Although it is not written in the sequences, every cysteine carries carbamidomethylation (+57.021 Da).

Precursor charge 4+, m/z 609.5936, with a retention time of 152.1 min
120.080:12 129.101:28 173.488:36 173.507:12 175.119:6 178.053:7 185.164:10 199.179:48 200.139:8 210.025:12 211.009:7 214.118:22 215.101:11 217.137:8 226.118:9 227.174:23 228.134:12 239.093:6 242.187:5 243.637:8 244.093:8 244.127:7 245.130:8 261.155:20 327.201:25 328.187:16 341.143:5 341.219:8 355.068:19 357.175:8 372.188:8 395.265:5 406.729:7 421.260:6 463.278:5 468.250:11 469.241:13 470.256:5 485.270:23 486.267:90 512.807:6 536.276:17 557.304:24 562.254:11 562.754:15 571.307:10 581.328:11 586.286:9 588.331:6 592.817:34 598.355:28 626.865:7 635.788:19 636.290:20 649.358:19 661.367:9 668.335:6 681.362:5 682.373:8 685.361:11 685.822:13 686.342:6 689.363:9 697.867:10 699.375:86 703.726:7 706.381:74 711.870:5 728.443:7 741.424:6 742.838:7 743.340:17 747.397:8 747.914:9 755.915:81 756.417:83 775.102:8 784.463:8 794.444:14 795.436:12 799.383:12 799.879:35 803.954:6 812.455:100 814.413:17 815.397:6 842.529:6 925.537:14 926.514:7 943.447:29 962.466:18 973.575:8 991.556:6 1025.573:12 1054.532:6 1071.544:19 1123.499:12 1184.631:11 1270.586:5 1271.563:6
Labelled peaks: y2 (261.16), y4 (486.27), y4++ (243.64), y5 (557.30), y6 (685.36), y7 (814.41), y8 (943.45), y9 (1071.54), y9++ (536.28), y10 (1184.63), y10++ (592.82), y11++ (649.36), y12++ (706.38), y13++ (755.92), y20++++ (581.33), b2 (215.10), b3 (328.19), b5 (571.31), b6 (699.38), b7 (812.46), b7++ (406.73), b8 (925.54), b8++ (463.28), b9++ (512.81), y1-H2O (129.10), y2-NH3 (244.13), y3-NH3 (372.19), y4-NH3 (469.24), y6-NH3 (668.34), y12-NH3++ (697.87), y13-NH3++ (747.40), y14-NH3++ (803.95), b6-H2O (681.36), b7-H2O (794.44), int. LI-CO (199.18), int. NL-CO (200.14), int. VN (214.12), int. PQ (226.12), int. LI (227.17), int. NL (228.13), int. LK (242.19), int. DQ (244.09), int. IVN (327.20), int. NLL (341.22), int. DQL (357.18), int. LKDQ (485.27), y13++ isotope (756.42)
Call: [Acetyl]-ATLKDQLIVNLLKEEQAPQNK
Assignment confidence: 99%
Next best: none close
PTMs: acetylation on the N-terminus
Mass error: +0.9 ppm
Taxon: Mus musculus
Order not fixed by the main ion series: K4-D5, P18-Q19, N20-K21

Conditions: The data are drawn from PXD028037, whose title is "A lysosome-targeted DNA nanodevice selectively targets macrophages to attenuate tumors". This one is from Mus musculus. Enzyme: trypsin. Which instrument and fragmentation? Orbitrap Fusion Lumos and HCD.